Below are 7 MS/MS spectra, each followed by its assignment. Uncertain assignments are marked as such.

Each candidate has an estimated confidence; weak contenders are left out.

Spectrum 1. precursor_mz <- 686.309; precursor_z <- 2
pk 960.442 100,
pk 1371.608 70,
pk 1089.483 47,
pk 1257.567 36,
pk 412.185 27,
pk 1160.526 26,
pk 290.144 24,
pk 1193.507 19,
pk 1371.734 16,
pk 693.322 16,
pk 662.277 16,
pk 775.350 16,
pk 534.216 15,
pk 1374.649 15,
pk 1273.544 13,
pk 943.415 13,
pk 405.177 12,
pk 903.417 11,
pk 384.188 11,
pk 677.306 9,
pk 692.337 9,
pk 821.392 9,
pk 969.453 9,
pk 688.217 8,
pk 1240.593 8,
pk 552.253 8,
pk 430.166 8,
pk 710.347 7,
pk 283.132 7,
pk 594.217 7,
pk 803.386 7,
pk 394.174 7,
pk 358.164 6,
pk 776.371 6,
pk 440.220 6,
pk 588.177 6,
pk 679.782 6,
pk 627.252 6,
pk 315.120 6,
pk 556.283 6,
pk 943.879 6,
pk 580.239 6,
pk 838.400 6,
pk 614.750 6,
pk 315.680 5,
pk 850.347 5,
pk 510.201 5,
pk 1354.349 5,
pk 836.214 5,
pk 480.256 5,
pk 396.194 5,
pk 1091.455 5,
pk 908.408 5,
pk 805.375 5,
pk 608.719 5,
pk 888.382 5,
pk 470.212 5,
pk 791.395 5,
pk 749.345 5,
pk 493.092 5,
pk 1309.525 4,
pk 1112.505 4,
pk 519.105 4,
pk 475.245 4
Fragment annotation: none made
Possible identities: not identified
Precursor neutral mass: 1370.603 Da

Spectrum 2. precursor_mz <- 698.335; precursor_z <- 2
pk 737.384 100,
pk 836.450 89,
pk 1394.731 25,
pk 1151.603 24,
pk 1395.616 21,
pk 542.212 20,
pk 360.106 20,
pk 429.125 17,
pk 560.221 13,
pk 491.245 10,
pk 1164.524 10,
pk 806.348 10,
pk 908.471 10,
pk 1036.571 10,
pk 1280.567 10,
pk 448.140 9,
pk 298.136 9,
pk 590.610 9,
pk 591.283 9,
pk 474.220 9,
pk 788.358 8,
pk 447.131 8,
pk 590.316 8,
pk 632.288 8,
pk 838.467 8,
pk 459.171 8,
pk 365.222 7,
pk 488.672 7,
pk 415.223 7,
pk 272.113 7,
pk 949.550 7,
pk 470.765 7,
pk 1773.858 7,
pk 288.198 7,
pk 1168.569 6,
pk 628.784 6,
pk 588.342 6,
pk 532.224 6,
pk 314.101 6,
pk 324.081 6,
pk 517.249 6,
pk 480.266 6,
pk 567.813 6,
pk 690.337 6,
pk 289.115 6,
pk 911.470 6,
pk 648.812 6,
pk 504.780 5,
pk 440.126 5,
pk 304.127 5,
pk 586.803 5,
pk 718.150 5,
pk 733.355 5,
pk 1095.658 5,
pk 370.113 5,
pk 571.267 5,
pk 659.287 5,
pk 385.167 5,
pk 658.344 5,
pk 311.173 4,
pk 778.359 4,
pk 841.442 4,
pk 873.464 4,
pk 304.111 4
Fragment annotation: none made
Possible identities: no confident match
Precursor neutral mass: 1394.655 Da

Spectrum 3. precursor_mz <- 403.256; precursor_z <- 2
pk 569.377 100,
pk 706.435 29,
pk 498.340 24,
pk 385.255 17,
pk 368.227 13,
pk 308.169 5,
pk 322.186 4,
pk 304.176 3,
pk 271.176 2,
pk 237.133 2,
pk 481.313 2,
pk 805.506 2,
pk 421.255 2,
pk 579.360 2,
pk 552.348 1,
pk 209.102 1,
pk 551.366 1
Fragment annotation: {"209.102": "int. HA", "237.133": "b2", "271.176": "y2-17", "308.169": "b3", "322.186": "int. HAI", "368.227": "y3-17", "385.255": "y3", "421.255": "b4", "481.313": "y4-17", "498.340": "y4", "552.348": "y5-17", "569.377": "y5", "706.435": "y6", "805.506": "precursor"}
Possible identities:
1) VHAIPLR [80%]
2) something unlisted [20%]
Precursor neutral mass: 804.497 Da

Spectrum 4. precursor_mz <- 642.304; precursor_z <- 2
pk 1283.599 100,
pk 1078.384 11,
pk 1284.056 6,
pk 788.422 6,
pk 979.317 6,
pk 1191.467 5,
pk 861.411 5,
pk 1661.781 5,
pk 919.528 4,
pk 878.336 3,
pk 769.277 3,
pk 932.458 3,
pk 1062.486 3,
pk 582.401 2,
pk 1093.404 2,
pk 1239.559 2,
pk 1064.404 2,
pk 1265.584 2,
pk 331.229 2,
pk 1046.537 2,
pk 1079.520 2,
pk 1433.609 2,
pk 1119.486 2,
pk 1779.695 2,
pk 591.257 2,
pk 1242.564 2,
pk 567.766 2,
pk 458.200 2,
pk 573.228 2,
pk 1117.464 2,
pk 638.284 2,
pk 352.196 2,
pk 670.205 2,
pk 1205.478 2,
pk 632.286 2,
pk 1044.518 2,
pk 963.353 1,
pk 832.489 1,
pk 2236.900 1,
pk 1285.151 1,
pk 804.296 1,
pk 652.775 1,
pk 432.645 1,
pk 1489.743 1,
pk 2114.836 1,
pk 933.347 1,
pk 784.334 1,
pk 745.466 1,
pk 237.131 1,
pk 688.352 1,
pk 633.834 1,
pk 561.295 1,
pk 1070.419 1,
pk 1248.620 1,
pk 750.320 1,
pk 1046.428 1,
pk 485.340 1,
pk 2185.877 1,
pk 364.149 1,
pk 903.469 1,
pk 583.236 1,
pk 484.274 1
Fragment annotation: none made
Possible identities: not identified
Precursor neutral mass: 1282.593 Da

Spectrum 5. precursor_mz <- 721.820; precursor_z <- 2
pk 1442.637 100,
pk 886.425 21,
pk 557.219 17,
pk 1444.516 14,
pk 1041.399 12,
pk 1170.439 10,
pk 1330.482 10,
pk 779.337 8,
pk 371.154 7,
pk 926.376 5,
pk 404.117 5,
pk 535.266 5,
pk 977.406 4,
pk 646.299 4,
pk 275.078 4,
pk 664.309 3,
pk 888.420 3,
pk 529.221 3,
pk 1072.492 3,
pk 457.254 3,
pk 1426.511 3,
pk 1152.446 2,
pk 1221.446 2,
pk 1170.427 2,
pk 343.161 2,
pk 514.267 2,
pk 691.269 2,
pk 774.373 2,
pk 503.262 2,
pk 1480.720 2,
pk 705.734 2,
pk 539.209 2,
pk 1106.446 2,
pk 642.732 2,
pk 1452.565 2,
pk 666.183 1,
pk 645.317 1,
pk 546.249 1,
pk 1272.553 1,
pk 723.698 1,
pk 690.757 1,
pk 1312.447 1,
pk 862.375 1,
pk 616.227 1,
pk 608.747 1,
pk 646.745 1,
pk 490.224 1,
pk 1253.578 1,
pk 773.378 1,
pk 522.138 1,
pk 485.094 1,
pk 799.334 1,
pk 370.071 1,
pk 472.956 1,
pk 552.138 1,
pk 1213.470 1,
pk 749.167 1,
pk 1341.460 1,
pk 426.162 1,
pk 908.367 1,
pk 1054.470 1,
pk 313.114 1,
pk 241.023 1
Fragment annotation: none made
Possible identities: not identified
Precursor neutral mass: 1441.625 Da

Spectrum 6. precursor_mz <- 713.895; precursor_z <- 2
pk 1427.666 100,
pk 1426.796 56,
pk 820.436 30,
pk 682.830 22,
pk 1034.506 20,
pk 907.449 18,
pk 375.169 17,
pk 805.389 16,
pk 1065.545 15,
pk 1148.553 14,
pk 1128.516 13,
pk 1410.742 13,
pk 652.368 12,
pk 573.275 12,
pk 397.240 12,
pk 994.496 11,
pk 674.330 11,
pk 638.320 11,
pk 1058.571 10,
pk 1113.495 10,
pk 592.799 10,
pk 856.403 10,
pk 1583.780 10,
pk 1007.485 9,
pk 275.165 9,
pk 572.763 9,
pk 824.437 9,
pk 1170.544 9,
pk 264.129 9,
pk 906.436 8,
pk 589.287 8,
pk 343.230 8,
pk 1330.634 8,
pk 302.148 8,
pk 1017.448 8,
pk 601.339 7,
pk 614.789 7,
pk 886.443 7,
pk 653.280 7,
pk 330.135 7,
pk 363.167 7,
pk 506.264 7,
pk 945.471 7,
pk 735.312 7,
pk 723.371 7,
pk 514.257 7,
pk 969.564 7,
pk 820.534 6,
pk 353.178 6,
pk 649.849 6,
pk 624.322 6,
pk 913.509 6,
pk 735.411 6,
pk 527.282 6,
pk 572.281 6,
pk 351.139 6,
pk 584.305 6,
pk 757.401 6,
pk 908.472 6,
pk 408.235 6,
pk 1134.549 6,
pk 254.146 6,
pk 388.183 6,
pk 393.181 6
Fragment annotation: none made
Possible identities: unknown
Precursor neutral mass: 1425.775 Da

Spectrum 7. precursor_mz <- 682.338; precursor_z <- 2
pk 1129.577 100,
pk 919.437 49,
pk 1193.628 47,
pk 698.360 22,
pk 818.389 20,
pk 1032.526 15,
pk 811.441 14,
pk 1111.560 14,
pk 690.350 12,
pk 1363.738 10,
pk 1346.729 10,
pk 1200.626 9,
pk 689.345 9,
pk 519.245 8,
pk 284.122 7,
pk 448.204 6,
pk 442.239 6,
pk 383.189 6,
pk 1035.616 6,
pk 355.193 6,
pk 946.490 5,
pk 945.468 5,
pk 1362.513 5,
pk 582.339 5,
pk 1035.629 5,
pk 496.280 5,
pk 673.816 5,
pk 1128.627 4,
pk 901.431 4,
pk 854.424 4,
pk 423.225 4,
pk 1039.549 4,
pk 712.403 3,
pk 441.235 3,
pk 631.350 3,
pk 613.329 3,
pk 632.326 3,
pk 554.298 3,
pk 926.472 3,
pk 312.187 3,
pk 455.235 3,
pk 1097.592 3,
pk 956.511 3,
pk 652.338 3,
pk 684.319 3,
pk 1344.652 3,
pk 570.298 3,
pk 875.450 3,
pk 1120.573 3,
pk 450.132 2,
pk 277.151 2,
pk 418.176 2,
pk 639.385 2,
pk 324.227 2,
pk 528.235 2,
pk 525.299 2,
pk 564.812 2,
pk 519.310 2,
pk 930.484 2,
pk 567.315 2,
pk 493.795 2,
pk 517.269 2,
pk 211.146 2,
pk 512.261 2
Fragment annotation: none made
Possible identities: none found
Precursor neutral mass: 1362.661 Da

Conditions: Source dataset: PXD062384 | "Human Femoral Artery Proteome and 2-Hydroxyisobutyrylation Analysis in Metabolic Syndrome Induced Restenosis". Sample: Homo sapiens. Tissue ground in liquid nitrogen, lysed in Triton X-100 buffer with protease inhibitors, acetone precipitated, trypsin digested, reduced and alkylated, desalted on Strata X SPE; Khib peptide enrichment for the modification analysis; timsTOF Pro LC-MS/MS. Protease: trypsin. Instrument | timsTOF Pro. The software merged each recognised isotope cluster into one peak at charge 1.